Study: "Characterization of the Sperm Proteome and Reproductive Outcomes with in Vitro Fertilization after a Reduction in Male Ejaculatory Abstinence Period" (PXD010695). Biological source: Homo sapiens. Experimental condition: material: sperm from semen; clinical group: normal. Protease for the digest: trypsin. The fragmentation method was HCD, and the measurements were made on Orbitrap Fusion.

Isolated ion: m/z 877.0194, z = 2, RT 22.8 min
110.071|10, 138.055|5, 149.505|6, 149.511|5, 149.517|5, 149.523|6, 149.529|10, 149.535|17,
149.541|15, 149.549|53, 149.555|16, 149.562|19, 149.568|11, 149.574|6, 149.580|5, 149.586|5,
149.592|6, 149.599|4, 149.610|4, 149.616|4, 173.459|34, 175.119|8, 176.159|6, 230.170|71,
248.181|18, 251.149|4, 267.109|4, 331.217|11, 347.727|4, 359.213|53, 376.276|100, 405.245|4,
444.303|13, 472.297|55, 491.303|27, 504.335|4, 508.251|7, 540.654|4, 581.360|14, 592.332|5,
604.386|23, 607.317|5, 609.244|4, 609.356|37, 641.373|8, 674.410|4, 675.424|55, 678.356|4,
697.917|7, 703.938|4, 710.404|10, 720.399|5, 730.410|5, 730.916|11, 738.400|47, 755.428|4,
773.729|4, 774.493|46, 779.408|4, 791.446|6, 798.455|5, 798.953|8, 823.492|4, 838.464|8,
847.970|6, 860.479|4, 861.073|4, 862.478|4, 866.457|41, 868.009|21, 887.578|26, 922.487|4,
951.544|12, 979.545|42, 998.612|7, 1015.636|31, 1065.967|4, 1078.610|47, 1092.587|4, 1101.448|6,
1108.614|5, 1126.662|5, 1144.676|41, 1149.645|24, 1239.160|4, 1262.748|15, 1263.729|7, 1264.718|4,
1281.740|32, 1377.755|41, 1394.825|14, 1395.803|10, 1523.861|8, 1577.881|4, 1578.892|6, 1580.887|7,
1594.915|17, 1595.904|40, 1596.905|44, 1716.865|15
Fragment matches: 376.276 y1, 491.303 y2, 604.386 y3, 675.424 y4, 774.493 y5, 887.578 y6, 1015.636 y7, 1144.676 y8, 1281.740 y9, 641.373 y9++, 1394.825 y10, 697.917 y10++, 359.213 b1, 472.297 b2, 609.356 b3, 738.400 b4, 866.457 b5, 979.545 b6, 1078.610 b7, 1149.645 b8, 1377.755 b10, 998.612 y7-NH3, 1126.662 y8-H2O, 1263.729 y9-H2O, 1264.718 y9-NH3, 331.217 a1, 444.303 a2, 581.360 a3, 710.404 a4, 838.464 a5, 951.544 a6, 868.009 precursor-H2O++, 251.149 int LH, 267.109 int HE, 508.251 int LHEQ, 110.071 Imm-H, 230.170 intact tag
Peptide: [TMT6plex]-ELHEQLVALDK[TMT6plex]
ID confidence: 0.99
Competing matches: none found
Modifications: a TMT 6/10/11-plex tag on the N-terminus and a TMT 6/10/11-plex tag on K11; Intensity explained: 64%; Bond coverage: 10 of 10; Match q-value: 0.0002; Species: Homo sapiens; Precursor neutral mass: 1752.024 Da; Order not fixed by the main ion series: none